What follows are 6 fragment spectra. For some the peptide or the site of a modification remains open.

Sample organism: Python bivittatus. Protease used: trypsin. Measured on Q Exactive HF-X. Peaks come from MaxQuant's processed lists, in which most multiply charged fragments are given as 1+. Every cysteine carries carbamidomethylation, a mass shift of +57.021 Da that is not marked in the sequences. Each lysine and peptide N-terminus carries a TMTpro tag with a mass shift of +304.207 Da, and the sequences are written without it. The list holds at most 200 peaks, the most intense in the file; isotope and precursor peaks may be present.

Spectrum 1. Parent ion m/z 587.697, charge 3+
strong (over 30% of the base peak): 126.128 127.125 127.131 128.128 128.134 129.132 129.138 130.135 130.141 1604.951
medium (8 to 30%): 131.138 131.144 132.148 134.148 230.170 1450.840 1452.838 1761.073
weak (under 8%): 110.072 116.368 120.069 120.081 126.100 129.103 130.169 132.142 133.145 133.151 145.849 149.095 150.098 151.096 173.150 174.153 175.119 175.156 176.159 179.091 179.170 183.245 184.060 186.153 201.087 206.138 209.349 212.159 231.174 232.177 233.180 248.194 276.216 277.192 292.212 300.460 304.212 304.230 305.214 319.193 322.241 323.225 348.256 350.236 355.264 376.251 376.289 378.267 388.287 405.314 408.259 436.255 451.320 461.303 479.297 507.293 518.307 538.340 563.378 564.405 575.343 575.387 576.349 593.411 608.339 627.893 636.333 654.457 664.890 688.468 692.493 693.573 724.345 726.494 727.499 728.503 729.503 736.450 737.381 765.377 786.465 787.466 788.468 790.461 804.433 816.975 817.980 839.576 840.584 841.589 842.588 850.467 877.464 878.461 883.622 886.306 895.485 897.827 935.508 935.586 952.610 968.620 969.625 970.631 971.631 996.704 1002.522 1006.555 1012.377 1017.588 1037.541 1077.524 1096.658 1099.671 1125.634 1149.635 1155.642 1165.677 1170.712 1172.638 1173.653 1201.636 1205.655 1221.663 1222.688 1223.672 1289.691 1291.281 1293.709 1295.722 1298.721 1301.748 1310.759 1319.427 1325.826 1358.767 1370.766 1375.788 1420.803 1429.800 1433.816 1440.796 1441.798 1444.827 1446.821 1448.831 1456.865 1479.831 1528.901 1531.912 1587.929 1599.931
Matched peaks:
  126.128 tag reporter
  127.131 tag reporter
  128.134 tag reporter
  129.138 tag reporter
  127.125 tag reporter
  129.132 tag reporter
  130.141 tag reporter
  128.128 tag reporter
  130.135 tag reporter
  131.138 tag reporter
  132.148 tag reporter
  131.144 tag reporter
  134.148 tag reporter
  1761.073 prec
  451.320 y1
  132.142 tag reporter
  133.145 tag reporter
  305.214 tag ion
  133.151 tag reporter
  765.377 b4
  636.333 b3
  507.293 b2
  1310.759 b6
  996.704 y3
  737.381 a4
  563.378 y4++
  348.256 a1
  564.405 y2
  608.339 a3
  376.251 b1
  627.893 y5++
  479.297 a2
Rank 1: AMEEKIK
Certainty: 70%
Not ruled out: MAEEKIK, 20%

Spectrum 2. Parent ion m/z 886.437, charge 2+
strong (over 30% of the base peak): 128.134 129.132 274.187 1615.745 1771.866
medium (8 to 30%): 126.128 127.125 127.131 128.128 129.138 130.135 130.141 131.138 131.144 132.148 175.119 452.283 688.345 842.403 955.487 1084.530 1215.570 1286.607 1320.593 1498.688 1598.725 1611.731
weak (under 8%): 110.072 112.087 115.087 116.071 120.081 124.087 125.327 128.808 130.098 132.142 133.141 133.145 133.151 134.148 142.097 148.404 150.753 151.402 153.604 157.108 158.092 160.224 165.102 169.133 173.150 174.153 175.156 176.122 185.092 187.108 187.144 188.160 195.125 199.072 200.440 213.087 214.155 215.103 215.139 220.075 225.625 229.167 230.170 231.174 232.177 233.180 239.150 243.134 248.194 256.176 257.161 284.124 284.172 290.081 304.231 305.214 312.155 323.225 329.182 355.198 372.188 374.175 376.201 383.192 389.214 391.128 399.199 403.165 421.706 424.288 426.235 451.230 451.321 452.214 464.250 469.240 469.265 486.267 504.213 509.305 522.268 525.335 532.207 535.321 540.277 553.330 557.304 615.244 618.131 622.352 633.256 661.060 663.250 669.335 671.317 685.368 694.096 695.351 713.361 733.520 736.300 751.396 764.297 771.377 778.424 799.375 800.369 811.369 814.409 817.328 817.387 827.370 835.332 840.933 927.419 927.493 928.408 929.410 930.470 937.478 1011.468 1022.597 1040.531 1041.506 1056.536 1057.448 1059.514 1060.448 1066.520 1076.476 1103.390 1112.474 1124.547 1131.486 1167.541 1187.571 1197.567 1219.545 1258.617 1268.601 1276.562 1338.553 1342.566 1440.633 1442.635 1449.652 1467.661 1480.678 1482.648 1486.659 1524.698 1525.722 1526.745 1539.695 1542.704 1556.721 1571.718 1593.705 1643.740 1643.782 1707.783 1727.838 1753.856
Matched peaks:
  274.187 y2
  1771.866 prec
  128.134 tag reporter
  129.132 tag reporter
  129.138 tag reporter
  127.131 tag reporter
  128.128 tag reporter
  127.125 tag reporter
  126.128 tag reporter
  1084.530 b6
  130.135 tag reporter
  130.141 tag reporter
  131.138 tag reporter
  175.119 y1
  132.148 tag reporter
  842.403 b4
  131.144 tag reporter
  452.283 b1
  1320.593 y11
  1286.607 b8
  955.487 b5
  1215.570 b7
  688.345 y6
  1498.688 b10
  133.151 tag reporter
  134.148 tag reporter
  132.142 tag reporter
  133.145 tag reporter
  930.470 y8
  469.240 y4-NH3
  424.288 a1
  486.267 y4
  553.330 b2
  305.214 tag ion
  257.161 y2-NH3
  1219.545 y10
  557.304 y5
  817.387 y7
  713.361 b3
  213.087 int. PD
  814.409 a4
  158.092 y1-NH3
  1059.514 y9
  927.493 a5
  312.155 int. PDV
  1056.536 a6
  391.128 int. TCE
  540.277 y5-NH3
  112.087 Imm-R-NH3
  525.335 a2
  372.188 y3-NH3
  120.081 Imm-F
  685.368 a3
  1187.571 a7
  256.176 y2-H2O
  284.124 int. APD
  243.134 int. EI
  215.139 int. EI-CO
  290.081 int. CE
  389.214 y3
  1066.520 b6-H2O
  504.213 int. TCEI
  157.108 y1-H2O
  383.192 int. APDV
  185.092 int. PD-CO
  403.165 int. CEI
  799.375 y7-H2O
  535.321 b2-H2O
  1041.506 y9-H2O
  1480.678 b10-H2O
  374.175 int. IEM
  176.122 y1 isotope
  133.141 tag reporter
  1197.567 b7-H2O
  937.478 b5-H2O
  1268.601 b8-H2O
  215.103 int. DV
  1258.617 a8
  695.351 b3-H2O
  187.108 int. DV-CO
  532.207 int. CEIE
  671.317 y6-NH3
Rank 1: FTCEIEMAPDVR
Certainty: 99%
Modifications: only the fixed ones
Matched intensity: 77%

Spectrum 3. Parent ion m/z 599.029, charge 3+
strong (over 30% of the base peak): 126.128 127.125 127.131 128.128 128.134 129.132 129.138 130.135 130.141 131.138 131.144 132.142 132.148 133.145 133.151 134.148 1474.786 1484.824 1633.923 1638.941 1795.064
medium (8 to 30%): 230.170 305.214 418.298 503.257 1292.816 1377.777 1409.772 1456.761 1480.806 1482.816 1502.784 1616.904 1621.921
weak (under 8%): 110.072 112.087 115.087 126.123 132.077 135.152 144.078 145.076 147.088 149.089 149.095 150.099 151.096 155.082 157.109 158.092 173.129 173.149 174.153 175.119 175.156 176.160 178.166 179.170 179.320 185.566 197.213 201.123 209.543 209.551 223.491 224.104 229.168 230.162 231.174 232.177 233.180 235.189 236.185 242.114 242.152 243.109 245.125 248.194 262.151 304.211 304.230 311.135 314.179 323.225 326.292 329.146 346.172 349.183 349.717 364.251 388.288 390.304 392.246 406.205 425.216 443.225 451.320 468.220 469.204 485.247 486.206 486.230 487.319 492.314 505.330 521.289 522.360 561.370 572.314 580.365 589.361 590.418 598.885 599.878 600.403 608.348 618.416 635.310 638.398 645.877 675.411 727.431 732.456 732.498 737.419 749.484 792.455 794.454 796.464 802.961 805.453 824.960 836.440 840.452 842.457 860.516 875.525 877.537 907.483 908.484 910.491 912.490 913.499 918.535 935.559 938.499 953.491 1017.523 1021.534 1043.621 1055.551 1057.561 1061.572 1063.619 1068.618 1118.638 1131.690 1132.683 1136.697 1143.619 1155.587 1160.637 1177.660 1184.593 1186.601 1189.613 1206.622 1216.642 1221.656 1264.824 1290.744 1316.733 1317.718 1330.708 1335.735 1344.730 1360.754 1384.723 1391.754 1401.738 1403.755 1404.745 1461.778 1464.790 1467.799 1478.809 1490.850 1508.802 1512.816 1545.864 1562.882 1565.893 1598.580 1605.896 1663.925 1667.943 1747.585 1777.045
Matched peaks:
  1795.064 prec
  132.148 tag reporter
  134.148 tag reporter
  133.145 tag reporter
  128.128 tag reporter
  130.141 tag reporter
  131.138 tag reporter
  133.151 tag reporter
  132.142 tag reporter
  131.144 tag reporter
  129.138 tag reporter
  129.132 tag reporter
  128.134 tag reporter
  127.125 tag reporter
  127.131 tag reporter
  130.135 tag reporter
  126.128 tag reporter
  503.257 y5
  1377.777 y10
  305.214 tag ion
  1292.816 b6
  418.298 b1
  1177.660 y8
  505.330 b2
  175.119 y1
  486.230 y5-NH3
  390.304 a1
  732.456 b4
  1264.824 a6
  860.516 b5
  618.416 b3
  262.151 y2
  935.559 y6
  406.205 y4
  487.319 b2-H2O
  1290.744 y9
  1063.619 y7
  645.877 y9++
  590.418 a3
  245.125 y2-NH3
  158.092 y1-NH3
  157.109 y1-H2O
  349.183 y3
  112.087 Imm-R-NH3
  135.152 tag reporter
  126.123 tag reporter
  1160.637 y8-NH3
  1360.754 y10-NH3
  485.247 y5-H2O
  918.535 y6-NH3
  638.398 b6-NH3++
Rank 1: ISINQKPGSSR
Certainty: 90%
Modifications: only the fixed ones
Matched intensity: 69%

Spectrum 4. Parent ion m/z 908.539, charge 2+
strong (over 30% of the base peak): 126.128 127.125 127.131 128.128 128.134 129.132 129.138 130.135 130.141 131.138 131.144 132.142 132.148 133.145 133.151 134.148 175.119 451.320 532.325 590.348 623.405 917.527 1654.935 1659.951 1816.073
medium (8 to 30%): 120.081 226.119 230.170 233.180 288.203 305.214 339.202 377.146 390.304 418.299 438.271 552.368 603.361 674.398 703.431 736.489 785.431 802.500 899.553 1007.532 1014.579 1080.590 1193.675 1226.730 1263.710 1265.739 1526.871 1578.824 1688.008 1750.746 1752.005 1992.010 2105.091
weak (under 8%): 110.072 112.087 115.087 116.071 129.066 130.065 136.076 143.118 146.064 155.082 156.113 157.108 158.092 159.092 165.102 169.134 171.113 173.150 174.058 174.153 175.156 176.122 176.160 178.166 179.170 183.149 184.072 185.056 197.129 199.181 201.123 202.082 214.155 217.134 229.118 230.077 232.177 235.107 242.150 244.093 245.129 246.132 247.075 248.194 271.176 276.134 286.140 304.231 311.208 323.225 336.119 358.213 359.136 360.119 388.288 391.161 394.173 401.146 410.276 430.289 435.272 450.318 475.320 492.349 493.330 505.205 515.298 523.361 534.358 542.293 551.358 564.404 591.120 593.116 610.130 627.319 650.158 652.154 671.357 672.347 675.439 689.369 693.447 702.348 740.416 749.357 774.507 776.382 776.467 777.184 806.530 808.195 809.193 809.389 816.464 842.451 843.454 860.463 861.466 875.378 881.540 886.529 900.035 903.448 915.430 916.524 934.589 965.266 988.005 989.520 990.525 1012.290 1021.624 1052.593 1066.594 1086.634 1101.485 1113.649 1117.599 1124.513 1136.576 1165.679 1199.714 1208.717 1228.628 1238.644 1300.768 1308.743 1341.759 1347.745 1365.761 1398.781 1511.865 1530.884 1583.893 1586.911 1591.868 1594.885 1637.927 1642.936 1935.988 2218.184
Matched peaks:
  1816.073 prec
  134.148 tag reporter
  131.138 tag reporter
  133.145 tag reporter
  133.151 tag reporter
  132.148 tag reporter
  132.142 tag reporter
  128.128 tag reporter
  127.125 tag reporter
  130.141 tag reporter
  128.134 tag reporter
  130.135 tag reporter
  129.132 tag reporter
  129.138 tag reporter
  131.144 tag reporter
  127.131 tag reporter
  917.527 b6
  126.128 tag reporter
  590.348 b3
  623.405 y3
  451.320 y1
  1080.590 b7
  552.368 y2
  418.299 b1
  899.553 y5
  1193.675 b8
  703.431 b4
  802.500 b5
  305.214 tag ion
  1014.579 y6
  736.489 y4
  1226.730 y8
  390.304 a1
  1398.781 y10
  136.076 Imm-Y
  1113.649 y7
  1052.593 a7
  1365.761 b10
  475.320 b2
  774.507 a5
  1165.679 a8
  675.439 a4
  900.035 prec-NH3++
  1341.759 y9
  286.140 int. GDL
  1347.745 b10-H2O
  534.358 y2-H2O
  881.540 y5-H2O
  1208.717 y8-H2O
Rank 1: LGDLVDYIATK
Certainty: 99%
Modifications: only the fixed ones
Matched intensity: 66%

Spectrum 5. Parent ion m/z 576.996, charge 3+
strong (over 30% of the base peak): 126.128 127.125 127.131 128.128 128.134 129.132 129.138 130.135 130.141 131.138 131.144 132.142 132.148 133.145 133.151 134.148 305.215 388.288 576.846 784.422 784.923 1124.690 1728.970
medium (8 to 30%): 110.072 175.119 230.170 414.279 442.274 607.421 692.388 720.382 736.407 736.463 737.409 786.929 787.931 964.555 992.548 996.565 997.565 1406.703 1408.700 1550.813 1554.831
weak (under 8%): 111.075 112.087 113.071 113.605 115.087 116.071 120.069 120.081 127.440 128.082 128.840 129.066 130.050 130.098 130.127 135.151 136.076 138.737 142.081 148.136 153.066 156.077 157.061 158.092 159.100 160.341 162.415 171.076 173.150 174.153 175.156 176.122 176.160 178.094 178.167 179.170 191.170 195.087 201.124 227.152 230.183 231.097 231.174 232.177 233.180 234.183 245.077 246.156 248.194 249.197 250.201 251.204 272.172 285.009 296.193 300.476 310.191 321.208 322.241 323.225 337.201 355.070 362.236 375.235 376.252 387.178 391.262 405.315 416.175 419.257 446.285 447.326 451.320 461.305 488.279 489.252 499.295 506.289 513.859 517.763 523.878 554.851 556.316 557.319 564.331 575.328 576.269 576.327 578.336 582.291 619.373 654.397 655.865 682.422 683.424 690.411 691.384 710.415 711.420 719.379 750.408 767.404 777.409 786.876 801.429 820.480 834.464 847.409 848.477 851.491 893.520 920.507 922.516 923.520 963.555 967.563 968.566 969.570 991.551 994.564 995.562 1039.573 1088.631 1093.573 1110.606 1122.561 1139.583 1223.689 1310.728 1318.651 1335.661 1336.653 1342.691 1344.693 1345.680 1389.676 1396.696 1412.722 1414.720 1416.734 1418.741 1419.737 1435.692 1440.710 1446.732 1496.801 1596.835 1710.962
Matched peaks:
  134.148 tag reporter
  133.145 tag reporter
  131.138 tag reporter
  132.142 tag reporter
  131.144 tag reporter
  132.148 tag reporter
  130.141 tag reporter
  128.128 tag reporter
  133.151 tag reporter
  1728.970 prec
  129.138 tag reporter
  129.132 tag reporter
  128.134 tag reporter
  127.131 tag reporter
  305.215 tag ion
  130.135 tag reporter
  127.125 tag reporter
  126.128 tag reporter
  175.119 y1
  736.463 y3
  607.421 y2
  506.289 b2
  1110.606 y7
  619.373 b3
  690.411 b4
  419.257 b1
  1039.573 y6
  1122.561 b8
  1223.689 y8
  1310.728 y9
  158.092 y1-NH3
  112.087 Imm-R-NH3
  655.865 y9++
  135.151 tag reporter
  851.491 y4
  488.279 b2-H2O
  391.262 a1
  834.464 y4-NH3
  1093.573 y7-NH3
  176.122 y1 isotope
Rank 1: NSLASTDEKR
Certainty: 90%
Modifications: only the fixed ones
Matched intensity: 63%

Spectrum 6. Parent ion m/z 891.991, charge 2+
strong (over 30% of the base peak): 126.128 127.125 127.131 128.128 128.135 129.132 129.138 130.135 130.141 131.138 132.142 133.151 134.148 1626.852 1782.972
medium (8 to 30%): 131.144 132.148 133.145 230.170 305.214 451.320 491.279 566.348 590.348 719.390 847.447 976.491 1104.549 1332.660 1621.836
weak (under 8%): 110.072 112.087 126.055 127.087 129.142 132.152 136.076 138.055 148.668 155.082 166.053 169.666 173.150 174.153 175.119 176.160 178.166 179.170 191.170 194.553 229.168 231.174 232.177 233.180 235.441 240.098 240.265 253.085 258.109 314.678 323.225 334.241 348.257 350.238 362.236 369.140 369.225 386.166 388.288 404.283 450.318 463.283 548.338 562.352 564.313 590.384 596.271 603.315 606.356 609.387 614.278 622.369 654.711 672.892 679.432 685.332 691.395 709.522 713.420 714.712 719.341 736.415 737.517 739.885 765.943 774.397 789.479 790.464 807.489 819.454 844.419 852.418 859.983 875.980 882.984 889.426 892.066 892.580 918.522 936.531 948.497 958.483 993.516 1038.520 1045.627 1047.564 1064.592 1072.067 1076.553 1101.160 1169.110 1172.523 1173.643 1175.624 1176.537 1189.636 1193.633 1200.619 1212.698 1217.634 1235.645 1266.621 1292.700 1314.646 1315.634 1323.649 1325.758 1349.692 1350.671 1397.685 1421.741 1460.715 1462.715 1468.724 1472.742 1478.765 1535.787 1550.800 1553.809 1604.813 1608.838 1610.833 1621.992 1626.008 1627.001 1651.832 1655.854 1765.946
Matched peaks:
  1782.972 prec
  127.125 tag reporter
  134.148 tag reporter
  133.151 tag reporter
  131.138 tag reporter
  128.128 tag reporter
  128.135 tag reporter
  127.131 tag reporter
  129.138 tag reporter
  129.132 tag reporter
  126.128 tag reporter
  130.141 tag reporter
  130.135 tag reporter
  132.142 tag reporter
  133.145 tag reporter
  132.148 tag reporter
  131.144 tag reporter
  451.320 y1
  1332.660 b9
  491.279 b2
  976.491 b6
  1104.549 b7
  719.390 b4
  566.348 y2
  590.348 b3
  305.214 tag ion
  847.447 b5
  1217.634 b8
  679.432 y3
  807.489 y4
  1193.633 y7
  1064.592 y6
  936.531 y5
  362.236 b1
  882.984 prec-H2O++
  562.352 a3
  1292.700 y8
  463.283 a2
  691.395 a4
  790.464 y4-NH3
  1047.564 y6-NH3
  1175.624 y7-H2O
  948.497 a6
  1315.634 b9-NH3
  819.454 a5
  1076.553 a7
  1421.741 y9
  1314.646 b9-H2O
  129.142 tag reporter
  789.479 y4-H2O
  918.522 y5-H2O
  132.152 tag reporter
  1189.636 a8
  548.338 y2-H2O
  958.483 b6-H2O
  334.241 a1
  386.166 int. QEQ
Rank 1: GEVEQEQLDK
Certainty: 99%
Modifications: only the fixed ones
Matched intensity: 79%